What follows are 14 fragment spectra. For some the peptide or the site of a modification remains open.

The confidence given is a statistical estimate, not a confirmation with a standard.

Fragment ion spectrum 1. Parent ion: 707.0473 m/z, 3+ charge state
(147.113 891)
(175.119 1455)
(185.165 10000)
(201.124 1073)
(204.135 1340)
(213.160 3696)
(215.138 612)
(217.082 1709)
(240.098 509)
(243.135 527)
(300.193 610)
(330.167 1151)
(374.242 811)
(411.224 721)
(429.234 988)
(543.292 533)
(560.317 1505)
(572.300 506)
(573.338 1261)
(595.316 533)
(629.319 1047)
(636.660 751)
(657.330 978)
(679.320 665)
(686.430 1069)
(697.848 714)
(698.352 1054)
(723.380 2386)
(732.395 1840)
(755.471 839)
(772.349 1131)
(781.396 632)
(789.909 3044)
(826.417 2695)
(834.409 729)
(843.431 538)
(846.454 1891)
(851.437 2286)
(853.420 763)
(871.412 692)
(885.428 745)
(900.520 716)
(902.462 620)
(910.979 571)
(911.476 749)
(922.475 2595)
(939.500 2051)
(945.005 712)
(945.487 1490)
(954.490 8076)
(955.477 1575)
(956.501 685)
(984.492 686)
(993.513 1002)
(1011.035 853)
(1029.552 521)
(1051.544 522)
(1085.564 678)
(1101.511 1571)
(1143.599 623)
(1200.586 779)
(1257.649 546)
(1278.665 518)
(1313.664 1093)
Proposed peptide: VISELNGKNIEDVIAQGIGK and a sodium ion in place of a proton (+21.982 Da), position not fixed by the fragments
Match probability: 0.90
Protein's organism: Homo sapiens
Fragment matches:
m/z 147.113: y1
m/z 185.165: a2
m/z 204.135: y2
m/z 213.160: b2
m/z 300.193: b3
m/z 330.167: int. ISE
m/z 374.242: y4
m/z 411.224: b4-H2O
m/z 429.234: b4
m/z 573.338: y6
m/z 686.430: y7
m/z 723.380: y14-H2O++
m/z 732.395: y14++
m/z 900.520: y9
m/z 945.005: y18-H2O++
m/z 945.487: y18-NH3++
m/z 1051.544: y10
m/z 1278.665: y12

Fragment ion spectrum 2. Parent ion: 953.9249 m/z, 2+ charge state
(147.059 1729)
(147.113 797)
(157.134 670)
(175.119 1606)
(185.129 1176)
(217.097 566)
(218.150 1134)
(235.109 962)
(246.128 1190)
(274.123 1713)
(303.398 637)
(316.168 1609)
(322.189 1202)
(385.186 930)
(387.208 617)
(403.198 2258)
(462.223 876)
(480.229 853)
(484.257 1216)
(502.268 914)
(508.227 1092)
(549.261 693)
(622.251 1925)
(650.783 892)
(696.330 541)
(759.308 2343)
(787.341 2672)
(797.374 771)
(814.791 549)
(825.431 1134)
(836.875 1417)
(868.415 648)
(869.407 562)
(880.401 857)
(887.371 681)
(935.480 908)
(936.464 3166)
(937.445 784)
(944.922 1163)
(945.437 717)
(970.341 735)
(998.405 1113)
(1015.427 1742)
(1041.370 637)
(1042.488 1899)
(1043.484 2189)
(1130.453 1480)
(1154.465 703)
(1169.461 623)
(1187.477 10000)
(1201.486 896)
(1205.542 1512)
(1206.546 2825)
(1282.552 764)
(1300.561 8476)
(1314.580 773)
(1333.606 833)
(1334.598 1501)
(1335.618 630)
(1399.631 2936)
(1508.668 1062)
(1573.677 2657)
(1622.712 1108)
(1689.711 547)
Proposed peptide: FSVC[+71.0371]VLGDQQHC[+57.0215]DEAK
Match probability: 0.90
Matched intensity: 57%; Bonds covered: 14 of 15; Protein's organism: Homo sapiens
Fragment matches:
m/z 147.113: y1
m/z 217.097: b2-H2O
m/z 218.150: y2
m/z 235.109: b2
m/z 246.128: int. VC[+71.0371]-CO
m/z 274.123: int. VC[+71.0371]
m/z 316.168: b3-H2O
m/z 387.208: int. C[+71.0371]VL
m/z 462.223: y4
m/z 480.229: a4
m/z 508.227: b4
m/z 622.251: y5
m/z 650.783: y11++
m/z 759.308: y6
m/z 787.341: y13++
m/z 836.875: y14++
m/z 880.401: y15++
m/z 887.371: y7
m/z 944.922: prec-H2O++
m/z 998.405: y8-NH3
m/z 1015.427: y8
m/z 1130.453: y9
m/z 1169.461: y10-H2O
m/z 1187.477: y10
m/z 1282.552: y11-H2O
m/z 1300.561: y11
m/z 1399.631: y12
m/z 1573.677: y13
m/z 1689.711: b14

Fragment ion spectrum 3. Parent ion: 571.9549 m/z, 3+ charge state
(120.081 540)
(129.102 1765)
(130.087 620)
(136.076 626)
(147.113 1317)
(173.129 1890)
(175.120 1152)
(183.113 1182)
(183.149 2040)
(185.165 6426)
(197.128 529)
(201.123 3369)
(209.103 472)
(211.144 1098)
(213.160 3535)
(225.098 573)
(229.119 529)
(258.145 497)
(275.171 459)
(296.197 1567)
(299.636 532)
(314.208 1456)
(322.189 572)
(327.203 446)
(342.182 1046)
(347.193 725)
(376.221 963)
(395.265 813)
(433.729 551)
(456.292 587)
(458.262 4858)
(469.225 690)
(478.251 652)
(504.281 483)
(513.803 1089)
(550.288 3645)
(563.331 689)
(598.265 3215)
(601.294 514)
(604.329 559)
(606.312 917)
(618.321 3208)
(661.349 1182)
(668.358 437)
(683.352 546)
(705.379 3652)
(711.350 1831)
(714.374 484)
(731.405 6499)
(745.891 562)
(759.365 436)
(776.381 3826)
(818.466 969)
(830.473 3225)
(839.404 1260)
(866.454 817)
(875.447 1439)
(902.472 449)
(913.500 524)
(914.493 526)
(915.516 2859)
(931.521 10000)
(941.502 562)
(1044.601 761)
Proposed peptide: AHLM[+15.9949]EIQVN[+0.9840]GGTVAEK
Match probability: 0.99
Matched intensity: 24%; Bonds covered: 11 of 15; Protein's organism: Homo sapiens
Fragment matches:
m/z 129.102: y1-H2O
m/z 130.087: y1-NH3
m/z 147.113: y1
m/z 209.103: b2
m/z 258.145: y2-H2O
m/z 299.636: b5++
m/z 322.189: b3
m/z 347.193: y3
m/z 469.225: b4
m/z 550.288: y11-NH3++
m/z 598.265: b5
m/z 604.329: y6
m/z 661.349: y7
m/z 683.352: a6
m/z 711.350: b6
m/z 776.381: y8
m/z 839.404: b7
m/z 875.447: y9

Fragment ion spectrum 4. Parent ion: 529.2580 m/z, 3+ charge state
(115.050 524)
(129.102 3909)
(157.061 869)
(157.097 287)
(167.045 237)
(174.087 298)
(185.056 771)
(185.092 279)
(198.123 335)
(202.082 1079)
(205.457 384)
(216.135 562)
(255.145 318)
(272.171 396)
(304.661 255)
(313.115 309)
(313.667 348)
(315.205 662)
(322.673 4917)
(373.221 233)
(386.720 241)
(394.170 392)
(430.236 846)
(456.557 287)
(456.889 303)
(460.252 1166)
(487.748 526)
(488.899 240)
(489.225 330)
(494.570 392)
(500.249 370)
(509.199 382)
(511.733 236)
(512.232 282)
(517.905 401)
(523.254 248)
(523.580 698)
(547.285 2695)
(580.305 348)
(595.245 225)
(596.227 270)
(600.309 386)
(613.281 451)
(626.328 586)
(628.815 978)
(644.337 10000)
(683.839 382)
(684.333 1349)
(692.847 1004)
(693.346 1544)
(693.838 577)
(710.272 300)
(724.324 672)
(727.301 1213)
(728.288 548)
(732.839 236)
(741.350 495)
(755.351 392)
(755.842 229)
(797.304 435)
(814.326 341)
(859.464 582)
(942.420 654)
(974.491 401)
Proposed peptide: SNQN[-17.0265]GKDSKPSSTPR
Match probability: 0.70
Close rivals: none of these (confidence 0.30)
Fragment matches:
m/z 157.097: int. PS-CO
m/z 174.087: a2
m/z 185.056: b2-NH3
m/z 185.092: int. PS
m/z 198.123: int. SK-H2O
m/z 202.082: b2
m/z 216.135: int. SK
m/z 255.145: y2-NH3
m/z 272.171: y2
m/z 313.115: b3-NH3
m/z 313.667: y6-H2O++
m/z 322.673: y6++
m/z 373.221: y3
m/z 386.720: y7++
m/z 430.236: y8++
m/z 460.252: y4
m/z 487.748: y9++
m/z 500.249: y14+++
m/z 511.733: b10-NH3++
m/z 512.232: b10-NH3++ isotope
m/z 523.254: prec-H2O+++
m/z 523.580: prec-NH3+++
m/z 547.285: y5
m/z 580.305: y11++
m/z 595.245: b6-NH3
m/z 626.328: y6-H2O
m/z 628.815: y12++
m/z 644.337: y6
m/z 683.839: y13-H2O++
m/z 684.333: y13-NH3++
m/z 692.847: y13++
m/z 693.346: y13++ isotope
m/z 710.272: b7-NH3
m/z 727.301: b7
m/z 741.350: y14-NH3++
m/z 797.304: b8-NH3
m/z 814.326: b8
m/z 859.464: y8
m/z 942.420: b9
m/z 974.491: y9

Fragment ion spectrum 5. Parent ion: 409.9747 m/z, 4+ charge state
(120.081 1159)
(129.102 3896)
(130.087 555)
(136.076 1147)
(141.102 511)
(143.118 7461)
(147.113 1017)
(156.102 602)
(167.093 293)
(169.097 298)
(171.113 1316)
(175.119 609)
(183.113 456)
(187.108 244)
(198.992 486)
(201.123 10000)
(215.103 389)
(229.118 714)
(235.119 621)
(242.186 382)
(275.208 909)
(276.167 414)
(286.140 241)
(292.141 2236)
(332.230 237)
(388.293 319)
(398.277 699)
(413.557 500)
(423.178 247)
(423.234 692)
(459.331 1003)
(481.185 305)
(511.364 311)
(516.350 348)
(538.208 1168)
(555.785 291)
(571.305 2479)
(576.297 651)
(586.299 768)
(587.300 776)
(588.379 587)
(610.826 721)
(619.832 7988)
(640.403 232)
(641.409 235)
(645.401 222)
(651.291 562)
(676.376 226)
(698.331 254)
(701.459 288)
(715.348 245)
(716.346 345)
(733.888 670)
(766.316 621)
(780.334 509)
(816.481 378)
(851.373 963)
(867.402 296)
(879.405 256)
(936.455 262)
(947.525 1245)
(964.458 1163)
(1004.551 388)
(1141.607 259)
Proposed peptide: AVDIPH[+57.0215]MDIEALKK
Match probability: 0.70
Close rivals: AVDIPHM[+57.0215]DIEALKK (confidence 0.05); none of these (confidence 0.25)
The doubt is over which residue is modified.
Fragment matches (first sequence):
m/z 129.102: y1-H2O
m/z 130.087: y1-NH3
m/z 143.118: a2
m/z 147.113: y1
m/z 171.113: b2
m/z 187.108: int. VD-CO
m/z 201.123: int. DI-CO
m/z 215.103: int. VD
m/z 229.118: int. DI
m/z 242.186: int. LK
m/z 275.208: y2
m/z 286.140: b3
m/z 292.141: int. PH[+57.0215]
m/z 388.293: y3
m/z 413.557: y10+++
m/z 459.331: y4
m/z 538.208: int. PH[+57.0215]MD
m/z 571.305: y9++
m/z 588.379: y5
m/z 610.826: y10-H2O++
m/z 619.832: y10++
m/z 651.291: int. PH[+57.0215]MDI
m/z 676.376: y11++
m/z 701.459: y6
m/z 733.888: y12++
m/z 780.334: int. PH[+57.0215]MDIE
m/z 816.481: y7
m/z 947.525: y8
m/z 1141.607: y9

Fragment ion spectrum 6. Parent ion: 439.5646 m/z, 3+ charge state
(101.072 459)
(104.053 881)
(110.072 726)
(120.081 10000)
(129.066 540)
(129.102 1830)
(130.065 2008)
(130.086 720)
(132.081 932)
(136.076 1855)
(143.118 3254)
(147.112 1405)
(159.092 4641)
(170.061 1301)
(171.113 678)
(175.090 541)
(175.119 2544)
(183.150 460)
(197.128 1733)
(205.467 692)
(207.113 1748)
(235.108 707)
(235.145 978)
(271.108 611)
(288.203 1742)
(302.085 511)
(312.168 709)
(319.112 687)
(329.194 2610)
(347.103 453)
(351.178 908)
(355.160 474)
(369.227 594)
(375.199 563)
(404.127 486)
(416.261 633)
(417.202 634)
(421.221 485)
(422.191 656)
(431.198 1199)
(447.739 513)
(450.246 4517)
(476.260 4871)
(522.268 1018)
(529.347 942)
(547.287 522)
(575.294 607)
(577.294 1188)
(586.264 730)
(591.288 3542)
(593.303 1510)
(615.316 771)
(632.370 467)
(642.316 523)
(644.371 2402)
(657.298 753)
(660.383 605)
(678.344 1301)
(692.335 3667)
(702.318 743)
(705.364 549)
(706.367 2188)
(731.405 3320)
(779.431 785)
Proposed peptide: [+57.0215]-HGVVPLATYM[+15.9949]R
Match probability: 0.25
Close rivals: H[+57.0215]GVVPLATYM[+15.9949]R (confidence 0.15); none of these (confidence 0.60)
The doubt is over which residue is modified.
Fragment matches (first sequence):
m/z 104.053: imm M
m/z 110.072: imm H
m/z 136.076: imm Y
m/z 175.119: y1
m/z 351.178: b3
m/z 421.221: y3-CH4SO
m/z 450.246: b4
m/z 522.268: y4-CH4SO
m/z 586.264: y4
m/z 593.303: y5-CH4SO
m/z 657.298: y5
m/z 660.383: b6

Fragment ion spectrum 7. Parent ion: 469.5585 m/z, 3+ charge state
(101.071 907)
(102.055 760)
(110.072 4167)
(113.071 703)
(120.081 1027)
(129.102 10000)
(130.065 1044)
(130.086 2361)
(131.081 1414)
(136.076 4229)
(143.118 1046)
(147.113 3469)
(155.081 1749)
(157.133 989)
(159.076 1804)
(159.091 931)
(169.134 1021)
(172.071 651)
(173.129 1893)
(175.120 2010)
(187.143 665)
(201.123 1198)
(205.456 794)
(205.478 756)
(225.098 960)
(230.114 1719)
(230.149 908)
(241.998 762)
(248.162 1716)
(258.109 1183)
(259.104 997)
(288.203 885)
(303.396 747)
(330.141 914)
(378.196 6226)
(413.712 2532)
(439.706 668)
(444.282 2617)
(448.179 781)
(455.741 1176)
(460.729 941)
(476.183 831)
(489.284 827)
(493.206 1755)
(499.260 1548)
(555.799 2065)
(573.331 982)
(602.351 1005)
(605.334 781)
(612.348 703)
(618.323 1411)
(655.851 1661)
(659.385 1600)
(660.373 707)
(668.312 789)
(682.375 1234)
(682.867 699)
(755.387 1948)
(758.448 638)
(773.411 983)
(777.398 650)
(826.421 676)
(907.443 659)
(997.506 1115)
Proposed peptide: AE[+57.0215]DKEWM[+15.9949]PVTK
Match probability: 0.45
Close rivals: [+57.0215]-AEDKEWM[+15.9949]PVTK (confidence 0.30); AE[+57.0215]DKEW[+15.9949]MPVTK (confidence 0.10); none of these (confidence 0.15)
The doubt is over which residue is modified.
Fragment matches (first sequence):
m/z 102.055: imm E
m/z 129.102: y1-H2O
m/z 130.086: y1-NH3
m/z 147.113: y1
m/z 159.091: imm W
m/z 230.114: a2
m/z 230.149: y2-H2O
m/z 248.162: y2
m/z 258.109: b2
m/z 444.282: y4
m/z 668.312: y10++
m/z 777.398: y6

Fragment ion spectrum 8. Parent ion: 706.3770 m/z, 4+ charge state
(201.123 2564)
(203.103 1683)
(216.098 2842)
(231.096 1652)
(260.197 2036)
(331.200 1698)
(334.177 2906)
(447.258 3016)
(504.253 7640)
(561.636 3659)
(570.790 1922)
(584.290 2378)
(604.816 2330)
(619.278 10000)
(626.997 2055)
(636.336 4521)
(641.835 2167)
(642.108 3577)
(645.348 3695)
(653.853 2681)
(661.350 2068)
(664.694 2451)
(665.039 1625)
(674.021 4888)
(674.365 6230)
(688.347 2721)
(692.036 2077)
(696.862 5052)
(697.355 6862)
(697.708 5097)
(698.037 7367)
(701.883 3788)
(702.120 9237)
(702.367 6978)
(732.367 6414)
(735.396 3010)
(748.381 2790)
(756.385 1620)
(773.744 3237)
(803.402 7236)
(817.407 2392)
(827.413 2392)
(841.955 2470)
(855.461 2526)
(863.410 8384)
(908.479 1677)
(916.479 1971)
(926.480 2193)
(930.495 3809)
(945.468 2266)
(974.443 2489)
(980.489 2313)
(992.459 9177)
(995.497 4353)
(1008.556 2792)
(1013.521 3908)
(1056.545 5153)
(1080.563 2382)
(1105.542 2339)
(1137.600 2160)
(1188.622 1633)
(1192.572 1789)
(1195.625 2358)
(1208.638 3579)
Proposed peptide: EEPELRPRPPRPLDSHLAIN[+0.9840]GSANR
Match probability: 0.90
Matched intensity: 42%; Bonds covered: 9 of 24; Protein's organism: Homo sapiens
Fragment matches:
m/z 216.098: int. GSA
m/z 231.096: a2
m/z 504.253: y5
m/z 561.636: b14+++
m/z 570.790: y11++
m/z 619.278: y6
m/z 636.336: b16+++
m/z 674.021: b17+++
m/z 697.708: b18+++
m/z 698.037: b18+++ isotope
m/z 702.120: prec-NH3++++
m/z 702.367: prec-NH3++++ isotope
m/z 732.367: y7
m/z 735.396: b19+++
m/z 773.744: b20+++
m/z 803.402: y8
m/z 841.955: b14++
m/z 855.461: y23+++
m/z 908.479: y17++
m/z 916.479: y9
m/z 945.468: b16-NH3++
m/z 1188.622: b21++

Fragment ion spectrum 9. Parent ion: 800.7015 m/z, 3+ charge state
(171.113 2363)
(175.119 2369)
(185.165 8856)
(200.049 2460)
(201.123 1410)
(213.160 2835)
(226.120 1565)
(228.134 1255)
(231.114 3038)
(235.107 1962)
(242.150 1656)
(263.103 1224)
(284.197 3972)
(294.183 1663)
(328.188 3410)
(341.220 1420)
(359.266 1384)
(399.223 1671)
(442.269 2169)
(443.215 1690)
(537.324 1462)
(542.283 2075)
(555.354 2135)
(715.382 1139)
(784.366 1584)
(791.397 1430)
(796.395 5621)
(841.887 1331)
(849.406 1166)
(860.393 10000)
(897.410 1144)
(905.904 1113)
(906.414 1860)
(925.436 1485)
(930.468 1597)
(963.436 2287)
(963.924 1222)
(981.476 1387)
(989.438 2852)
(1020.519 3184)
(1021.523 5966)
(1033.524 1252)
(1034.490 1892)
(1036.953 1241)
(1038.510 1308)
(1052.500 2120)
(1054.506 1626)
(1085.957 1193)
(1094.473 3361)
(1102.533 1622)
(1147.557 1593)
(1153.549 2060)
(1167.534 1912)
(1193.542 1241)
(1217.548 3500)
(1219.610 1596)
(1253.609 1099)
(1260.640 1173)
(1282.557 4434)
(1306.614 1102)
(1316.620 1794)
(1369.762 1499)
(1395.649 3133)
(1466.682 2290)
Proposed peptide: VIDFDENTALDDAEE[+57.0215]ESFRK
Match probability: 0.25
Close rivals: VIDFDENTALDDAEEE[+57.0215]SFRK (confidence 0.25); VIDFDENTALDDAE[+57.0215]EESFRK (confidence 0.25); none of these (confidence 0.25)
The doubt is over which residue is modified.
Fragment matches (first sequence):
m/z 185.165: a2
m/z 213.160: b2
m/z 328.188: b3
m/z 537.324: y4
m/z 784.366: y13++
m/z 897.410: y15-NH3++
m/z 905.904: y15++
m/z 963.436: y16++
m/z 981.476: y7
m/z 1034.490: y8-H2O
m/z 1036.953: y17++
m/z 1052.500: y8
m/z 1085.957: y18-NH3++
m/z 1094.473: y18++
m/z 1167.534: y9
m/z 1282.557: y10
m/z 1395.649: y11
m/z 1466.682: y12

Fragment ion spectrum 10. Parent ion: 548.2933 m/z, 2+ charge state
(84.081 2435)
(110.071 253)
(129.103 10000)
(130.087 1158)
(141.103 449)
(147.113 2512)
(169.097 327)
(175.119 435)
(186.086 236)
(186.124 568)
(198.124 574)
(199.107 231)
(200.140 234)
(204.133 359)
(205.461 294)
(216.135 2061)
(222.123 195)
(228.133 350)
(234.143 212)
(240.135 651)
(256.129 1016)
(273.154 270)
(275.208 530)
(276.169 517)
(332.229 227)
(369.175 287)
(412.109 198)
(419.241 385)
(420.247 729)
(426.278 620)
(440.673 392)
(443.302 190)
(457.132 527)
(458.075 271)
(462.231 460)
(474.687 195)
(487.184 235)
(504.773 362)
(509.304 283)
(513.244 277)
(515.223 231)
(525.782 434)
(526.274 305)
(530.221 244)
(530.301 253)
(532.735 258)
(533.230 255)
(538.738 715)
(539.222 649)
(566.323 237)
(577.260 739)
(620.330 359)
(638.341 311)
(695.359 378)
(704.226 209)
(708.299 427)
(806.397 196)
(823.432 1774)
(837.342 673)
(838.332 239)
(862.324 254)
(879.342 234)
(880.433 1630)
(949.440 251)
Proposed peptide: SKGQE[+57.0215]SFKK
Match probability: 0.30
Close rivals: SK[+57.0215]GQESFKK (confidence 0.20); [+57.0215]-SKGQESFKK (confidence 0.10); SKGQESFK[+57.0215]K (confidence 0.10); none of these (confidence 0.30)
The doubt is over which residue is modified.
Fragment matches (first sequence):
m/z 84.081: imm K-NH3
m/z 129.103: y1-H2O
m/z 130.087: y1-NH3
m/z 147.113: y1
m/z 198.124: b2-H2O
m/z 199.107: b2-NH3
m/z 216.135: b2
m/z 256.129: b3-NH3
m/z 273.154: b3
m/z 275.208: y2
m/z 504.773: y8++
m/z 509.304: y4
m/z 695.359: y5
m/z 806.397: y6-NH3
m/z 823.432: y6

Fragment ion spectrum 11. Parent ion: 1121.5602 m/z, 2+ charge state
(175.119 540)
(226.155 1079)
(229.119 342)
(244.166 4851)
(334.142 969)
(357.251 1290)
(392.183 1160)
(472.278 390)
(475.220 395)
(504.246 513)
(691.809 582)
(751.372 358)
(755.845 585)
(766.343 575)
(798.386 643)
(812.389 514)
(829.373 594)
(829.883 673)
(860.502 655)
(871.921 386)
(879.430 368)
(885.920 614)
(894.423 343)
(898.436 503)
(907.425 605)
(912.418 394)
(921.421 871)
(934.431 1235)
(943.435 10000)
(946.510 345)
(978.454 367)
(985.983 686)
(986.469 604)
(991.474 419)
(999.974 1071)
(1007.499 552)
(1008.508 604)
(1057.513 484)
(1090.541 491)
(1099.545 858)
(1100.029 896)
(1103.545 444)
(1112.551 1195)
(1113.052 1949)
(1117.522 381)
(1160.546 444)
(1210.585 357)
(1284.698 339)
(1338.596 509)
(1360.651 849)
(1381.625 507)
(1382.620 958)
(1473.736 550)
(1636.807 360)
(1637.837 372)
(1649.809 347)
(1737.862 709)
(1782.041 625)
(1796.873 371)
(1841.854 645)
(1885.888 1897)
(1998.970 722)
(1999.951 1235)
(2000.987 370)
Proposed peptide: LDYITYLSIFDQLFDIPK with a potassium ion in place of a proton (+37.956 Da) (unlocalised)
Match probability: 0.90
Protein's organism: Homo sapiens
Fragment matches:
m/z 226.155: y2-H2O
m/z 229.119: b2
m/z 244.166: y2
m/z 357.251: y3
m/z 392.183: b3
m/z 472.278: y4
m/z 504.246: int. QLFD
m/z 751.372: b6-H2O
m/z 860.502: y7
m/z 1007.499: y16++
m/z 1112.551: prec-H2O++
m/z 1113.052: prec-NH3++
m/z 1160.546: y9
m/z 1360.651: y11
m/z 1382.620: b11
m/z 1473.736: y12
m/z 1636.807: y13
m/z 1737.862: y14
m/z 1885.888: b15
m/z 1998.970: b16

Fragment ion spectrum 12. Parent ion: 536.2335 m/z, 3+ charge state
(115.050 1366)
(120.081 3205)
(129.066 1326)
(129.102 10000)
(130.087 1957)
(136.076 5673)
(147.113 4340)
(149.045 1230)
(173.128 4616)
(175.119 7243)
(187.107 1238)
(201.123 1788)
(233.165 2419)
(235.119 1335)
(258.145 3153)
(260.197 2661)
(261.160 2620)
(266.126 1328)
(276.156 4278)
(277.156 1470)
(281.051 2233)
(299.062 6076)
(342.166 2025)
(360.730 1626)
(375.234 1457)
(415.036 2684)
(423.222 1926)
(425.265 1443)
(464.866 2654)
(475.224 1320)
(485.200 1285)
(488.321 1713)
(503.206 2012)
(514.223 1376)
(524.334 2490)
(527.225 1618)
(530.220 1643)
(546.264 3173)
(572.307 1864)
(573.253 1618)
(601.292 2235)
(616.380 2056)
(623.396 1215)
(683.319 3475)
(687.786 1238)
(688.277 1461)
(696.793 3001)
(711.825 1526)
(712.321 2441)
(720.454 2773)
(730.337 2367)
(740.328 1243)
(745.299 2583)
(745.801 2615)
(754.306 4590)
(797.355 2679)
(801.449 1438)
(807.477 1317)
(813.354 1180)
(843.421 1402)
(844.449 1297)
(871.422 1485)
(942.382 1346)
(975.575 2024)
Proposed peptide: VDNDENEHQLSLR with a potassium ion in place of a proton (+37.956 Da) (unlocalised)
Match probability: 0.90
Protein's organism: Homo sapiens
Fragment matches:
m/z 175.119: y1
m/z 187.107: a2
m/z 375.234: y3
m/z 464.866: y11+++
m/z 488.321: y4
m/z 530.220: prec-H2O+++
m/z 573.253: y9-H2O++
m/z 616.380: y5
m/z 687.786: y11-H2O++
m/z 688.277: y11-NH3++
m/z 696.793: y11++
m/z 745.299: y12-H2O++
m/z 745.801: y12-NH3++
m/z 754.306: y12++

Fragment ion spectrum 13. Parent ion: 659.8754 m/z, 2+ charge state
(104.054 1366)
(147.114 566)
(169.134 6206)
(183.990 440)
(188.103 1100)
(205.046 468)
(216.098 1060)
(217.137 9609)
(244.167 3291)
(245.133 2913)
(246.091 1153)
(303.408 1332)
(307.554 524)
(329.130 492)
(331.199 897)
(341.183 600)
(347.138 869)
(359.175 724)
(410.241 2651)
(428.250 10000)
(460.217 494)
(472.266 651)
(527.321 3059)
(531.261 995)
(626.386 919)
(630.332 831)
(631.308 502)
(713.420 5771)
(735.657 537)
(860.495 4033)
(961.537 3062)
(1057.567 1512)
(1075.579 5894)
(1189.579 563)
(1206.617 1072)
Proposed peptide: unidentified

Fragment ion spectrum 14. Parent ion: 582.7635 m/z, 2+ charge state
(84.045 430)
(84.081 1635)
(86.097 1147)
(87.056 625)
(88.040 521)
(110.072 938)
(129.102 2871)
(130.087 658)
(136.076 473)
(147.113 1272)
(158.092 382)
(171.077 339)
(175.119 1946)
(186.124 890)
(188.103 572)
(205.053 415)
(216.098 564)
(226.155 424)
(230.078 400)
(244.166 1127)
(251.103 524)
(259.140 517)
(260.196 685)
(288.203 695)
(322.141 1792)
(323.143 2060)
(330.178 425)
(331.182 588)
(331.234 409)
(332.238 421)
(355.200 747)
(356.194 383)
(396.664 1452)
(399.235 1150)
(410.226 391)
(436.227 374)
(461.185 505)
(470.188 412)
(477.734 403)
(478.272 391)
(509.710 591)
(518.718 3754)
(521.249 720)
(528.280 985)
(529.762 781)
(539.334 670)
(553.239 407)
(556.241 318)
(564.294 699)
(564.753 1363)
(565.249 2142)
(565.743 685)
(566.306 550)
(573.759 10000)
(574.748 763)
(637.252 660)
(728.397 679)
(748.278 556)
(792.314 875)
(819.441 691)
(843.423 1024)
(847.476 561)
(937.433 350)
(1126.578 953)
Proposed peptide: RLEEPEEPK and a calcium ion in place of two protons (+37.947 Da), position not fixed by the fragments
Match probability: 0.90
Protein's organism: Homo sapiens
Fragment matches:
m/z 84.045: imm E-H2O
m/z 84.081: imm K-NH3
m/z 86.097: imm L/I
m/z 129.102: y1-H2O
m/z 130.087: y1-NH3
m/z 147.113: y1
m/z 226.155: y2-H2O
m/z 244.166: y2
m/z 355.200: y3-H2O
m/z 396.664: b6++
m/z 399.235: b3
m/z 461.185: b7++
m/z 509.710: b8++
m/z 528.280: b4
m/z 573.759: prec-H2O++
m/z 637.252: y5
m/z 748.278: y6-H2O
m/z 792.314: b6

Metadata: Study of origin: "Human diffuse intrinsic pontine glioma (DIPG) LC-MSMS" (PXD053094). Sample: Homo sapiens. Whole-cell lysates of DIPG cells immunoprecipitated with anti-Flag affinity gel, eluates run on SDS-PAGE, Coomassie-stained bands excised, in-gel digested and analysed by LC-MS/MS on a Q Exactive HF; database search against human UniProt at 1% FDR. Sample details: material: anti-Flag immunoprecipitate from whole-cell lysate; extract: Flag affinity pull-down, SDS-PAGE gel bands. Digest: trypsin. Instrument: Q Exactive HF (fragmentation by HCD).